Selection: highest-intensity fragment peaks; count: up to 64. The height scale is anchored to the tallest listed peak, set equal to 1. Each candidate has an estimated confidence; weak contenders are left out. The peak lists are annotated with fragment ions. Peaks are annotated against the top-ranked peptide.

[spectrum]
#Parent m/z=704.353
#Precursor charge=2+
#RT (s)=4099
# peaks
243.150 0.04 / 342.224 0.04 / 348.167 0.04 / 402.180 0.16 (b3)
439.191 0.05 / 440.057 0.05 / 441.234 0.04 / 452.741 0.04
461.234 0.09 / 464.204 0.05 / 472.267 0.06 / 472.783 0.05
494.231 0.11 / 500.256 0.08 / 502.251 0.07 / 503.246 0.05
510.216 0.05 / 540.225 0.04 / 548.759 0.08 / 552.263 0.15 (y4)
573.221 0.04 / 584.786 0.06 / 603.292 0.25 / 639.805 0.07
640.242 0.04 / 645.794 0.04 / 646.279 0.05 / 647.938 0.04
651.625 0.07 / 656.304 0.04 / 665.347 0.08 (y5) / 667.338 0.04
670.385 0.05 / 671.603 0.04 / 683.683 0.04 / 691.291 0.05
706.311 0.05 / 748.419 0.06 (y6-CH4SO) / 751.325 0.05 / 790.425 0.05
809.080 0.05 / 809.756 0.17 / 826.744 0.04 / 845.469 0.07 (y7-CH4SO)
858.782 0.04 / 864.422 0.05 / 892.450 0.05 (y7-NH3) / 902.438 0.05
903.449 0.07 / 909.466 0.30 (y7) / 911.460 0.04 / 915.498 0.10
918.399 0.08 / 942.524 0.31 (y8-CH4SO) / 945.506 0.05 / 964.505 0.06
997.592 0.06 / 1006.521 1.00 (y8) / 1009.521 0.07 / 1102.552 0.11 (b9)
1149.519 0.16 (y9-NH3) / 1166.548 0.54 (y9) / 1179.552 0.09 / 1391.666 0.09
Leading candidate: LQC(cam)PPFLVM(ox)MR
Confidence: low, 55%
Other contenders: LQC(cam)PPFLVMM(ox)R (low, 45%)
Protein: Uncharacterized protein LOC109104172 isoform X3 (LOC109104172, A0A9R0BH85)
Protein positions: 173-183
Neutral mass: 1406.691 Da

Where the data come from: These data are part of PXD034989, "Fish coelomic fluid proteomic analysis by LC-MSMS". Proteins were cut into peptides with trypsin. Spectra from timsTOF Pro.